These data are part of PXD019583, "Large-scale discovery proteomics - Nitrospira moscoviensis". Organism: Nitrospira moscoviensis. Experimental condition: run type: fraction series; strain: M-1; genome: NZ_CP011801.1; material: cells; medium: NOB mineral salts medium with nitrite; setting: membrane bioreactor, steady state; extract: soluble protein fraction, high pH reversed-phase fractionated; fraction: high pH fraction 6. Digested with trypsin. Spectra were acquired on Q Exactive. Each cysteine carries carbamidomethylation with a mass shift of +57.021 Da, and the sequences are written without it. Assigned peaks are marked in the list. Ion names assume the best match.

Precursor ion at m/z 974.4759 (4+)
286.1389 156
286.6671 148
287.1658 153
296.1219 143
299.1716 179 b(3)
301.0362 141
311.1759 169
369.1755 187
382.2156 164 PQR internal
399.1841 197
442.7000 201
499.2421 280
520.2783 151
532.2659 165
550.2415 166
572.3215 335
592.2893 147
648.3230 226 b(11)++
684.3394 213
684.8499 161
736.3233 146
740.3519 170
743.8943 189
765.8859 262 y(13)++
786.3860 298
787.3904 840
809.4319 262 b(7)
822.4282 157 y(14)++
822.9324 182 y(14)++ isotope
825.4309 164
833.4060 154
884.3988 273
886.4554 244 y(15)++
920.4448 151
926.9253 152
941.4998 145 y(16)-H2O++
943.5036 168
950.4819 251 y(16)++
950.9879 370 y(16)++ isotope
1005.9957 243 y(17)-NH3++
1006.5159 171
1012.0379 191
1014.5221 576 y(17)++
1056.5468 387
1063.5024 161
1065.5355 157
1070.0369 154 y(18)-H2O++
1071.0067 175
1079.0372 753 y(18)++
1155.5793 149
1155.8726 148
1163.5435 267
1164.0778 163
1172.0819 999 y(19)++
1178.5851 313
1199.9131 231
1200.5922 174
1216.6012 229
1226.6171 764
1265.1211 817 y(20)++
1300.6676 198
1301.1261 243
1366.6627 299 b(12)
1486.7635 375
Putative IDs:
  ANLPQREPEM(+15.99)LAWWEQQQLYEQIQQAGQGRPR, fairly high, 90%
Mods: oxidation on M10
Mass error: -7.1 ppm
Matched intensity: 38%
Source protein: Isoleucine--tRNA ligase (ileS, A0A0K2G8W7)
Observed mass: 3893.874 Da